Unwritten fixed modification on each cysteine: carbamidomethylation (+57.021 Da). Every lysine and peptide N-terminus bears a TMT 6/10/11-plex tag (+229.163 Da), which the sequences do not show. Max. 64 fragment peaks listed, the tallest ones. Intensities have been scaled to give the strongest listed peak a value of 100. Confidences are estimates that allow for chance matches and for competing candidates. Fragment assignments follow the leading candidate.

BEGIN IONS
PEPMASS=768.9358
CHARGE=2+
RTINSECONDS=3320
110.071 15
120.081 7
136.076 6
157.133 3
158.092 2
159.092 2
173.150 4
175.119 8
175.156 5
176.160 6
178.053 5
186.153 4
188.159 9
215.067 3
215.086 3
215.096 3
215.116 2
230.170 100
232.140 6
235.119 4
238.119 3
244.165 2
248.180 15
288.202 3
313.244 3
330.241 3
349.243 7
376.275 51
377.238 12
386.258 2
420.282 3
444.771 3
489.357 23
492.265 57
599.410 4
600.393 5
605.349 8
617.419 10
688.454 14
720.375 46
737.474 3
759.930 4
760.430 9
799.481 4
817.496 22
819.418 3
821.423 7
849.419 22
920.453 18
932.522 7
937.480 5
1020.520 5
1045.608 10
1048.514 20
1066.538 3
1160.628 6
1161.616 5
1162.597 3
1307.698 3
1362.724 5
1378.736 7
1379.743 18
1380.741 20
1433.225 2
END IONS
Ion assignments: 376.275 -> y1 +K, 489.357 -> y2 +L, 617.419 -> y3 +Q, 688.454 -> y4 +A, 817.496 -> y5 +E, 932.522 -> y6 +D, 1045.608 -> y7 +L, 1160.628 -> y8 +D, 377.238 -> b1 +F, 492.265 -> b2 +D, 605.349 -> b3 +L, 720.375 -> b4 +D, 849.419 -> b5 +E, 920.453 -> b6 +A, 1048.514 -> b7 +Q, 599.410 -> y3-H2O, 600.393 -> y3-NH3, 799.481 -> y5-H2O, 349.243 -> a1, 821.423 -> a5, 1020.520 -> a7, 759.930 -> precursor-H2O++, 760.430 -> precursor-NH3++, 120.081 -> immonium F, 230.170 -> whole tag
Possible sequences:
1) FDLDEAQLK (prob. 0.99)
Chemical formula: C64[13C]8H115N13[15N]2O21
Calculated monoisotopic mass: 1535.8601 Da
Error: -2.0 ppm
Explained intensity: 70%
Backbone bonds with an ion: 8 of 8
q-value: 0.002

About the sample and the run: Digested with trypsin.